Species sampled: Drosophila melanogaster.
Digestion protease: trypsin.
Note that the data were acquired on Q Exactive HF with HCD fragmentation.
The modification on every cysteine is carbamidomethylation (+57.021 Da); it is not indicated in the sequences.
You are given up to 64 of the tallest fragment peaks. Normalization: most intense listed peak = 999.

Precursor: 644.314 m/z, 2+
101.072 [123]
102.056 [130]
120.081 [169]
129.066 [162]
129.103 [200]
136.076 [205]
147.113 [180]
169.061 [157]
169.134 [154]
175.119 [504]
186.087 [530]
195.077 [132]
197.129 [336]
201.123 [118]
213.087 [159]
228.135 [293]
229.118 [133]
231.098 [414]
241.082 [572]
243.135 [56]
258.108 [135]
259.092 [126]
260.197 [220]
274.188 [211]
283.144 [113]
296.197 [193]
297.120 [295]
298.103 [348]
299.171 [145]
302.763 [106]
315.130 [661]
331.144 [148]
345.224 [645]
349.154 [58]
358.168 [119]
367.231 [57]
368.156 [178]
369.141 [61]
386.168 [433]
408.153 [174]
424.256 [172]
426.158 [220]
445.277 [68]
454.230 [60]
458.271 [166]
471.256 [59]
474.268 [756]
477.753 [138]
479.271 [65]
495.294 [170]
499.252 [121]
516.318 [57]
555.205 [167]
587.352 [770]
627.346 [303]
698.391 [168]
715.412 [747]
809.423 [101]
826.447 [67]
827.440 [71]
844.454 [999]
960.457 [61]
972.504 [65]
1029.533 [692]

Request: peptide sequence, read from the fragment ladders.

The neutral mass is 1286.613 Da for the 2+ precursor at m/z 644.314.

Reading from the C-terminal end, the y series starts at water plus a proton (19.018):
y1 175.119: +156.101 = R
y2 274.188: +99.069 = V
y3 345.224: +71.036 = A
y4 474.268: +129.044 = E
y5 587.352: +113.084 = L/I
y6 715.412: +128.060 = Q
y7 844.454: +129.042 = E
y8 972.504: +128.050 = Q
y9 1029.533: +57.029 = G
From the last y ion up to MH+: 258.09 = possibly E + E

From these steps alone: <gap 258.09>GQEQLEAVR. Any L could be I.

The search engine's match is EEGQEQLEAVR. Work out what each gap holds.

258.09 = EE (calculated 258.085)
Peptide mass: 1286.610 Da (calculated).

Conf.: almost certain
Assigned peaks:
y1 +R	175.119
y2 +V	274.188
y3 +A	345.224
y4 +E	474.268
y5 +L	587.352
y6 +Q	715.412
y7 +E	844.454
y8 +Q	972.504
y9 +G	1029.533
b2 +EE	259.092
y7-H2O	826.447
y8-H2O^2+	477.753
b2-H2O	241.082
b3-H2O	298.103
b4-H2O	426.158
b5-H2O	555.205
a1	102.056
a2	231.098
internal-GQ	186.087
internal-LE	243.135
internal-QE	258.108
internal-EGQ-H2O	297.120
internal-EGQ	315.130
internal-QEQ-H2O	368.156
internal-QEQ	386.168
internal-QEQL	499.252
immonium Q	101.072